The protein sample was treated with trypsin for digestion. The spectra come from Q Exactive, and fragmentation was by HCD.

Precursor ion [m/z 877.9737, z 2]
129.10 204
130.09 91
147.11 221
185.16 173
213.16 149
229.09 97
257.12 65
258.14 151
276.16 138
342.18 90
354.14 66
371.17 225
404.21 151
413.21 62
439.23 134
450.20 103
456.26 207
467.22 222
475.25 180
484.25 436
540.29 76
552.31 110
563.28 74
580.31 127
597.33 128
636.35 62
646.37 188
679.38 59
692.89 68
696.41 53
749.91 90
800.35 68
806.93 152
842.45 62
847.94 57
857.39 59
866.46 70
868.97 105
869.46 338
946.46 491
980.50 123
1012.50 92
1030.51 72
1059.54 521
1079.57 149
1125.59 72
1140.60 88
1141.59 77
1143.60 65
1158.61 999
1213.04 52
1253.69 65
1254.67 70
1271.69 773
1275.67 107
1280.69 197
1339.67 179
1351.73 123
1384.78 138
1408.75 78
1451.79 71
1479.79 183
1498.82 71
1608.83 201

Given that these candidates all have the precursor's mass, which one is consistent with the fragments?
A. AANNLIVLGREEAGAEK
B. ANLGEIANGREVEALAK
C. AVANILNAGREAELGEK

Option: A; peptide: AANNLIVLGREEAGAEK.

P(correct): 0.99
Explained peaks: 129.10 is y1-18 | 130.09 is y1-17 | 147.11 is y1 | 185.16 is internal-IV-28 | 213.16 is internal-IV | 229.09 is internal-NN | 257.12 is b3 | 258.14 is y2-18 | 276.16 is y2 | 342.18 is internal-NNL | 354.14 is b4-17 | 371.17 is b4 | 404.21 is y4 | 413.21 is internal-ANNL | 456.26 is a5 | 467.22 is b5-17 | 475.25 is y5 | 484.25 is b5 | 580.31 is b6-17 | 597.33 is b6 | 636.35 is y12^2 | 679.38 is b7-17 | 692.89 is y13^2 | 696.41 is b7 | 749.91 is y14^2 | 806.93 is y15^2 | 842.45 is y16^2 | 868.97 is p-18^2 | 869.46 is p-17^2 | 946.46 is y9 | 1059.54 is y10 | 1140.60 is y11-18 | 1141.59 is y11-17 | 1158.61 is y11 | 1253.69 is y12-18 | 1254.67 is y12-17 | 1271.69 is y12 | 1280.69 is b12 | 1351.73 is b13 | 1384.78 is y13 | 1408.75 is b14 | 1451.79 is a15 | 1479.79 is b15 | 1498.82 is y14 | 1608.83 is b16